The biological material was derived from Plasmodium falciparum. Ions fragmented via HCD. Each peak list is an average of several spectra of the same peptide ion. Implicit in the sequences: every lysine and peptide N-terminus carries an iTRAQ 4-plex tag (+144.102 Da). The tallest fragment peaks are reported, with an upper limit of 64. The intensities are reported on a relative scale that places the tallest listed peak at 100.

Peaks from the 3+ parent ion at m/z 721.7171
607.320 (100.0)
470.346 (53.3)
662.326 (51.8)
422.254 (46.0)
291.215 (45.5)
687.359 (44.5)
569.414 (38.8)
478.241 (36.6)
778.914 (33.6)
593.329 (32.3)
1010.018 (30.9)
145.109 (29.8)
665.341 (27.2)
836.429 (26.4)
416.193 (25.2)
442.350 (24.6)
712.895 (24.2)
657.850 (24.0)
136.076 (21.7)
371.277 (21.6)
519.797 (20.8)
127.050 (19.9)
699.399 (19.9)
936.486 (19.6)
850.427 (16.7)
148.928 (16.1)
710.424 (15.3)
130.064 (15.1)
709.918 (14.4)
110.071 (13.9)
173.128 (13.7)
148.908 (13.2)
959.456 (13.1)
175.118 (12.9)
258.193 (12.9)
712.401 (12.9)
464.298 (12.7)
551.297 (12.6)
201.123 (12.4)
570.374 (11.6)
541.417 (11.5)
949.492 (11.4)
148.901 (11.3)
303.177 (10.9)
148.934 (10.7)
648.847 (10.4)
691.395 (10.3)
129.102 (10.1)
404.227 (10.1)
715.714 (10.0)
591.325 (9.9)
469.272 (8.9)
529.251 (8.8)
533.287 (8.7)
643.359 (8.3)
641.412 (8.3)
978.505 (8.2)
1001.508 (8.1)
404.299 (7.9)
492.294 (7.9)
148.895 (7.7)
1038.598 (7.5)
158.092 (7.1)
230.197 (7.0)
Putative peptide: FSIDIEEFTKNEMK
P(correct): 99%
Monoisotopic mass: 2162.1295 Da; Bond coverage: 11 of 13
Marked peaks:
mz,ion
291.215,y1
422.254,y2
551.297,y3
665.341,y4
469.272,y5 2+
519.797,y6 2+
593.329,y7 2+
657.850,y8 2+
778.914,y10 2+
836.429,y11 2+
936.486,y13 2+
492.294,b3
607.320,b4
533.287,y3-H2O
648.847,y8-H2O 2+
464.298,a3
715.714,precursor-H2O 3+
145.109,whole tag